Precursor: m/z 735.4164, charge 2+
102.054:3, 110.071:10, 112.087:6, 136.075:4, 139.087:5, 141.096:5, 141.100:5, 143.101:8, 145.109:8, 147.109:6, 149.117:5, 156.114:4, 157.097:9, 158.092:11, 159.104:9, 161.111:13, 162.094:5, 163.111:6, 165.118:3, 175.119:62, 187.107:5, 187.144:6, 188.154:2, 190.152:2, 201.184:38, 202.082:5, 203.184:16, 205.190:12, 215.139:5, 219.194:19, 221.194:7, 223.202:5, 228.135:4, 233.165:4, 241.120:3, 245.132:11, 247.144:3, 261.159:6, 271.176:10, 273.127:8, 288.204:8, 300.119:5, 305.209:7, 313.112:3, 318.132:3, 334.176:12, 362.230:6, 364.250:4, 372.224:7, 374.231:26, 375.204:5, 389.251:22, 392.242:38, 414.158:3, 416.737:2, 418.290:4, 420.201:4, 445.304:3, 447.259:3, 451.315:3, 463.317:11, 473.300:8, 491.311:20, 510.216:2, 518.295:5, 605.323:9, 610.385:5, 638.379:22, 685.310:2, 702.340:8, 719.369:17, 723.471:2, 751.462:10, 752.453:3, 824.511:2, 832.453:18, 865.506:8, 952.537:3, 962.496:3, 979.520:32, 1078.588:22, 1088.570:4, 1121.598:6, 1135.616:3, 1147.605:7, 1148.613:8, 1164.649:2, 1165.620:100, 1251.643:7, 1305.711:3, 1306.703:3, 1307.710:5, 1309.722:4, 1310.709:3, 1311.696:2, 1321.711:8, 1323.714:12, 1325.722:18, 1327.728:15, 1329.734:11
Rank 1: (itraq8)-SVFLNSETLR
Estimated confidence: high, 99%
Competing matches: none in contention
Modified residues: an iTRAQ 8-plex tag on the N-terminus
Formula: C58[13C]7H108N17[15N]O20
Matched intensity: 54%
Backbone bonds with an ion: 9 of 9
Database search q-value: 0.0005
From protein: DUF6817 domain-containing protein (PTTT1_LOCUS39261, A0A8J9SSX1)
Position in protein: 165-174
Precursor neutral mass: 1468.818 Da
Explained peaks:
- immonium E, 102.054
- immonium R-NH3, 112.087
- y1-NH3, 158.092
- y1, 175.119
- internal TL-CO, 187.144
- internal NS, 202.082
- internal TL, 215.139
- internal LN, 228.135
- internal FL-CO, 233.165
- internal VF, 247.144
- internal FL, 261.159
- y2-NH3, 271.176
- y2, 288.204
- internal SET-H2O, 300.119
- internal SET, 318.132
- a1, 364.250
- y3-NH3, 372.224
- internal FLN, 375.204
- y3, 389.251
- b1, 392.242
- y7^2, 416.737
- a2, 463.317
- b2-H2O, 473.300
- b2, 491.311
- y4, 518.295
- y5, 605.323
- a3, 610.385
- b3, 638.379
- y6-NH3, 702.340
- y6, 719.369
- a4, 723.471
- b4, 751.462
- y7, 832.453
- b5, 865.506
- b6, 952.537
- y8-NH3, 962.496
- y8, 979.520
- y9, 1078.588
- b8-NH3, 1165.620

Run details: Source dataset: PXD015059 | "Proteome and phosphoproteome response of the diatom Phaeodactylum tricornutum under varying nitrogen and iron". Organism: Phaeodactylum tricornutum. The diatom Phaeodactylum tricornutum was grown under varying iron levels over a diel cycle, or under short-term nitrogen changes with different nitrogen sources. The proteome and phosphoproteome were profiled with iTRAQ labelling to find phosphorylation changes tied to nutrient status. Digestion was done with trypsin. The experiment used LTQ Orbitrap Velos as its mass spectrometer.